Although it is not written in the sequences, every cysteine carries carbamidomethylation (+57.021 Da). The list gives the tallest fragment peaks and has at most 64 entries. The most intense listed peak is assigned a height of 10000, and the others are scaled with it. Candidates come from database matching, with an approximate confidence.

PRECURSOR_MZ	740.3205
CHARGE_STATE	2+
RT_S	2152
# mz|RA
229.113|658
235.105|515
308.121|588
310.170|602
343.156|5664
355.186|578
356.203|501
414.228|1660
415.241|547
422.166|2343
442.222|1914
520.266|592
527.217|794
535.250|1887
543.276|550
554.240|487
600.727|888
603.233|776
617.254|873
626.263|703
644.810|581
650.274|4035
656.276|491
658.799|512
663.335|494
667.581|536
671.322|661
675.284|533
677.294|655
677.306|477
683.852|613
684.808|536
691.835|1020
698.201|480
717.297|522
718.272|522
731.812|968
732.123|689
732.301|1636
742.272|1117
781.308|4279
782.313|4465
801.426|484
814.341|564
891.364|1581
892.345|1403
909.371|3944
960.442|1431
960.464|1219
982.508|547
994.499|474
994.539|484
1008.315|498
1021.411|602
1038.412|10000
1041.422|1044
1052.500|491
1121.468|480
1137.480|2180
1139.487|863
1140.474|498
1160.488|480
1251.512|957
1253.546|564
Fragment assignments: {"229.11": "b2", "343.16": "b3", "414.23": "a4", "422.17": "y3", "442.22": "b4", "535.25": "y4", "554.24": "b5-NH3", "617.25": "y10-H2O²⁺", "626.26": "y10²⁺", "650.27": "y5", "731.81": "precursor-NH3²⁺", "781.31": "y6", "891.36": "y7-H2O", "892.35": "y7-NH3", "909.37": "y7", "1038.41": "y8", "1137.48": "y9", "1251.51": "y10"}
Top hit: DINVEQMDIDCK [99%]
Modifications: only the fixed ones; Molecular formula: C59H98N16O24S2; Precursor mass error: -7.9 ppm; Backbone bonds with an ion: 8 of 11; Observed mass: 1478.626 Da; Residues whose order the peaks leave open: D1-I2, D10-K12

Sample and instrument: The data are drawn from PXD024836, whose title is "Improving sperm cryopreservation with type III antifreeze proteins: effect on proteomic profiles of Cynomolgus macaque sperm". Sample conditions: organism: Macaca fascicularis; material: sperm. Proteins were subjected to digestion with trypsin. Source instrument: timsTOF Pro.